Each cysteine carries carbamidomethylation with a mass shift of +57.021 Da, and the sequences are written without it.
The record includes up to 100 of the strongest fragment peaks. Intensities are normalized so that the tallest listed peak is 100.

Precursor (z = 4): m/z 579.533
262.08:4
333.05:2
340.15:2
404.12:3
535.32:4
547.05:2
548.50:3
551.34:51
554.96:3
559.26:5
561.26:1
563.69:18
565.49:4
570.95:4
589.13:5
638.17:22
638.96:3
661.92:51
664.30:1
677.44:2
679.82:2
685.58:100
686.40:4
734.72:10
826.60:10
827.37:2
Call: GGM(+15.99)AAFIPSKDEEHNNQVLNK
Chance of being right: 90%
Next best: none
Mods: oxidation on M3
Formula: C98H155N29O34S
Matched intensity: 80%
Bond coverage: 6 of 20
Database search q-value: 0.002
Source protein: Malate synthase A (aceB, P08997)
Protein positions: 328-348
Taxon: Escherichia coli
Residues whose order the peaks leave open: G1-M3, P8-E12, E13-K21
Peak identities: 548.50 [y9²⁺], 826.60 [y14²⁺], 589.13 [y15³⁺ +I], 638.17 [y16³⁺ +F], 661.92 [y17³⁺ +A], 685.58 [y18³⁺ +A], 262.08 [b3 +GGM(+15.99)], 333.05 [b4 +A], 404.12 [b5 +A], 664.30 [b7 +FI], 551.34 [b6 or y14³⁺]

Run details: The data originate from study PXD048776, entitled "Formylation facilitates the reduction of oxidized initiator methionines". Sample from Escherichia coli. Sample conditions: method: C18 nanoLC, Orbitrap Fusion Lumos, positive mode, DDA CID. Proteins were digested with trypsin. Fragmented using CID. The fragment scans are low resolution (about ±0.5 m/z).